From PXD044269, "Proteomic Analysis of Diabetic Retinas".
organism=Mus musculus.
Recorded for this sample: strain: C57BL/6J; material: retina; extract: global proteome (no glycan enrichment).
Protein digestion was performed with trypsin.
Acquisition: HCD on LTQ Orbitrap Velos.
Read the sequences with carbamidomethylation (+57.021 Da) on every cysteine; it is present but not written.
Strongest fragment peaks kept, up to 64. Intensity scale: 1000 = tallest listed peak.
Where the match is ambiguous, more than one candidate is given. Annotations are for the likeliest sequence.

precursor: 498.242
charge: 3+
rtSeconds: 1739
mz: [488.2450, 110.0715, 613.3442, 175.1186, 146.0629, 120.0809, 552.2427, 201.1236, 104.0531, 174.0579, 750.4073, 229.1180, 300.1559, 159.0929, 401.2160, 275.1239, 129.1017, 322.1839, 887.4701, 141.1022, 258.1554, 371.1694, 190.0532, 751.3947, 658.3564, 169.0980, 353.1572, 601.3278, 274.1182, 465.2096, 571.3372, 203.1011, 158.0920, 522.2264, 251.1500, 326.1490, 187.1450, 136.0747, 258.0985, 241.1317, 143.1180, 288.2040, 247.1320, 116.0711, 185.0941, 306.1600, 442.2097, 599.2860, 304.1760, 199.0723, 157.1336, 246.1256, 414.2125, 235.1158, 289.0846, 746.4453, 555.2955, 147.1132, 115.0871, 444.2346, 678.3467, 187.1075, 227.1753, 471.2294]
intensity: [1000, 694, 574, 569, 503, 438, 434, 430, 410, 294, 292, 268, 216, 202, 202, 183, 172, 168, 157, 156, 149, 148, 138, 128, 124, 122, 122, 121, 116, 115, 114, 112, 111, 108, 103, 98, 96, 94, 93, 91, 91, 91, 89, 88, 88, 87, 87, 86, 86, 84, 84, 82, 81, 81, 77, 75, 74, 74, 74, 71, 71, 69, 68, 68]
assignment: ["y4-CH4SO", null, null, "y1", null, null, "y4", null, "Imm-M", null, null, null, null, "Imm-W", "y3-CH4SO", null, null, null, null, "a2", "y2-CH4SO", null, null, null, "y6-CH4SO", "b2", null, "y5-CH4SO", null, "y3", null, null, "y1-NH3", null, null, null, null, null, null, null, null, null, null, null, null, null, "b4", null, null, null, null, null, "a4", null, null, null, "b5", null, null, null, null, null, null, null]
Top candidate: APSWIDTGLSE[Methyl]M[Oxidation]R
Estimated probability: 90%
Competing matches: none found
Modifications: methylation on E11 and oxidation on M12
Theoretical neutral mass: 1491.7028 Da
Intensity explained: 34%
Measured neutral mass: 1491.704 Da